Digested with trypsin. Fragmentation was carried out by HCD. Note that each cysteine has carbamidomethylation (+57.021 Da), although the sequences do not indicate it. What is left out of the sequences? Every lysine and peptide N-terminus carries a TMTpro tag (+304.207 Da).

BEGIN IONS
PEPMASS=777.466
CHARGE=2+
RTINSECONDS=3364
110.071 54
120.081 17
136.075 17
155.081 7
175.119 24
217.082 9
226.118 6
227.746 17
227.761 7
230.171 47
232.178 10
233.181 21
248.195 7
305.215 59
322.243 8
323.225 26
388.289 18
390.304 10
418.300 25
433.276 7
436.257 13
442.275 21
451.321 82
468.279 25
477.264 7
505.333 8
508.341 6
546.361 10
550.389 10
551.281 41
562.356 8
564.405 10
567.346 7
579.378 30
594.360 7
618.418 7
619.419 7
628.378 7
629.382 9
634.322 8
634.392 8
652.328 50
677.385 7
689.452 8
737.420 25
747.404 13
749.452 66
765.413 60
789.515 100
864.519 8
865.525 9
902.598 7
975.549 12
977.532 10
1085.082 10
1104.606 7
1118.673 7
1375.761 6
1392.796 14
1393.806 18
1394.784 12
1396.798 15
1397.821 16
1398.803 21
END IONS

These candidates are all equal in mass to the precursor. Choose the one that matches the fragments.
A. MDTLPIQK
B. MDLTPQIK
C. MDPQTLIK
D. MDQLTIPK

Best fit: A

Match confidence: 0.99
Interpreted peaks: 451.321 y1, 579.378 y2, 789.515 y4, 902.598 y5, 1118.673 y7, 436.257 b1, 551.281 b2, 652.328 b3, 765.413 b4, 975.549 b6, 562.356 y2-NH3, 634.322 b3-H2O, 747.404 b4-H2O, 737.420 a4, 305.215 tag ion